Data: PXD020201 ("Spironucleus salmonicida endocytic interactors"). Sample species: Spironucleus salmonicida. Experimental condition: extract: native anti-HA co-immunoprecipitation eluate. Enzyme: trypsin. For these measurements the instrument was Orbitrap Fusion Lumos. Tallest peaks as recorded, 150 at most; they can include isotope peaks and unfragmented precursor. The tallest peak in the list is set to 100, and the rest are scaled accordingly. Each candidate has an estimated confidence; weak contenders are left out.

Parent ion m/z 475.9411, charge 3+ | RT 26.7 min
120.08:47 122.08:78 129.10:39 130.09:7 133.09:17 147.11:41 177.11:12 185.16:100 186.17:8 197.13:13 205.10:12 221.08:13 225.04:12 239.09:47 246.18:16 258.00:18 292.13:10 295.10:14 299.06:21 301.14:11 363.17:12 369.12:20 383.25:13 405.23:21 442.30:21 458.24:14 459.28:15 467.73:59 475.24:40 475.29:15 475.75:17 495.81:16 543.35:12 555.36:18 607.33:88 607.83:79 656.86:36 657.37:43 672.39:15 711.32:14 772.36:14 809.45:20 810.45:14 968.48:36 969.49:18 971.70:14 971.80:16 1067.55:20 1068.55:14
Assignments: 147.11 (y1 +K), 246.18 (y2 +V), 442.30 (y4 +PV), 543.35 (y5 +T), 672.39 (y6 +E), 809.45 (y7 +H), 405.23 (y7++), 607.33 (y11++), 656.86 (y12++ +V), 129.10 (y1-H2O), 130.09 (y1-NH3), 185.16 (a2), 292.13 (int GFS), 120.08 (imm(F)), 186.17 (a2 13C), 607.83 (y11++ 13C), 657.37 (y12++ 13C), 810.45 (y7 13C)
Leading candidate: LVGFSLHETPVVK (99%)
Calculated monoisotopic mass: 1424.8028 Da
Precursor error: -0.9 ppm
Explained intensity: 49%
Order not shown by the fragments: G3-L6, P10-V11